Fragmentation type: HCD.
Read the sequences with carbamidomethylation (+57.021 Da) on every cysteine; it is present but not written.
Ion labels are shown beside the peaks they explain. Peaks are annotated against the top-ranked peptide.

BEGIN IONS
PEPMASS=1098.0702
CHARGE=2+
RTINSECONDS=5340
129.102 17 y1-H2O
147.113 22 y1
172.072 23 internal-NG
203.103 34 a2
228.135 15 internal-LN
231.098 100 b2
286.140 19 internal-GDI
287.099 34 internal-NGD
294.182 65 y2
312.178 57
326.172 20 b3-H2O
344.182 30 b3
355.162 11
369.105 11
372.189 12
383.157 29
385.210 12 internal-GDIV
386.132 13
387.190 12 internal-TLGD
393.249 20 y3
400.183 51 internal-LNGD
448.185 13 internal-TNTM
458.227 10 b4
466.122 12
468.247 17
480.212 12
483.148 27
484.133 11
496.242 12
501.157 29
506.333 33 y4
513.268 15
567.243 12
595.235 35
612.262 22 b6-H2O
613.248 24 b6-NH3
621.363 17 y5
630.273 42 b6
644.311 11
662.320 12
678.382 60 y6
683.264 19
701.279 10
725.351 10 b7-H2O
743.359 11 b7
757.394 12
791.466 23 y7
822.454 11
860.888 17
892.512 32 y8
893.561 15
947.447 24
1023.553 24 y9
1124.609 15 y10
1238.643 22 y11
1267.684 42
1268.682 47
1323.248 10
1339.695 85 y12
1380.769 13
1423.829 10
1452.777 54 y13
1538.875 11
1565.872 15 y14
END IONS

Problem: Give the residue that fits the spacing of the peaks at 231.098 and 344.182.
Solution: The difference is 113.084, which corresponds to leucine or isoleucine (L/I), residue mass 113.084.

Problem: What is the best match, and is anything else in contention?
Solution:
1. TELNGDIITNTMTLGDIVFK [99%]

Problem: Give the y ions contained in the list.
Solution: y1, y2, y3, y4, y5, y6, y7, y8, y9, y10, y11, y12, y13 and y14.

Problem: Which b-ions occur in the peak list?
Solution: b2, b3, b4, b6 and b7.